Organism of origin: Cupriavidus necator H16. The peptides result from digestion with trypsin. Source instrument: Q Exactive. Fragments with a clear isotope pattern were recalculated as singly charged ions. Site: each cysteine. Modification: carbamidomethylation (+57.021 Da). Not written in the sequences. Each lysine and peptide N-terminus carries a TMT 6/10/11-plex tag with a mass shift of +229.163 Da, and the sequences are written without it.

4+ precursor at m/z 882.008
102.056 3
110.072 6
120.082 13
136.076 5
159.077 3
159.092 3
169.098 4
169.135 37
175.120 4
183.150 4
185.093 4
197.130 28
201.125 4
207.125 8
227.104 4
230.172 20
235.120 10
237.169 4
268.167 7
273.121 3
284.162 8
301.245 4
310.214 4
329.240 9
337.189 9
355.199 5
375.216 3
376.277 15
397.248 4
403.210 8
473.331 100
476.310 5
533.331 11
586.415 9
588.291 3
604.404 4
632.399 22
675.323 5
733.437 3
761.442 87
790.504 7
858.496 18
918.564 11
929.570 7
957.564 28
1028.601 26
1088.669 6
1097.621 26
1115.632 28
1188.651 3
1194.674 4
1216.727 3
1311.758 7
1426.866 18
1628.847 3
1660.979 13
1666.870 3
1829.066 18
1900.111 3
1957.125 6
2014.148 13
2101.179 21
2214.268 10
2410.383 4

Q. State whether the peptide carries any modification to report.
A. Nope.

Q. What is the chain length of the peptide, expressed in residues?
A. 32 residues long.

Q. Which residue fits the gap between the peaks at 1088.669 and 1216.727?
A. The spacing comes out at 128.058. That corresponds to glutamine (Q), residue mass 128.059.

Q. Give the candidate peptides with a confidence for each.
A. VFGVEPVASPVISGGAPAPHPIQGIGAGFIPK, 99%

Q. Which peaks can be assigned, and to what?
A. y1 (376.277) | y2 (473.331) | y2++ (237.169) | y3 (586.415) | y5 (790.504) | y7 (918.564) | y9 (1088.669) | y10 (1216.727) | y12 (1426.866) | y14 (1660.979) | y16 (1829.066) | y17 (1900.111) | y18 (1957.125) | y19 (2014.148) | y20 (2101.179) | y21 (2214.268) | y23 (2410.383) | b1 (329.240) | b2 (476.310) | b3 (533.331) | b4 (632.399) | b5 (761.442) | b6 (858.496) | b7 (957.564) | b8 (1028.601) | b9 (1115.632) | b11 (1311.758) | b9-H2O (1097.621) | b10-H2O (1194.674) | a1 (301.245) | a4 (604.404) | a7 (929.570) | internal AS (159.077) | internal AP (169.098) | internal PV-CO (169.135) | internal SP (185.093) | internal PV (197.130) | internal IS (201.125) | internal PH-CO (207.125) | internal EP (227.104) | internal PH (235.120) | internal PVA (268.167) | internal SGGA (273.121) | internal SPV (284.162) | internal PVI (310.214) | internal APAP (337.189) | internal PVAS (355.199) | internal SPVI (397.248) | internal PAPH (403.210) | immonium E (102.056) | immonium H (110.072) | immonium F (120.082) | whole tag (230.172)

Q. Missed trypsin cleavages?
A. Zero missed sites.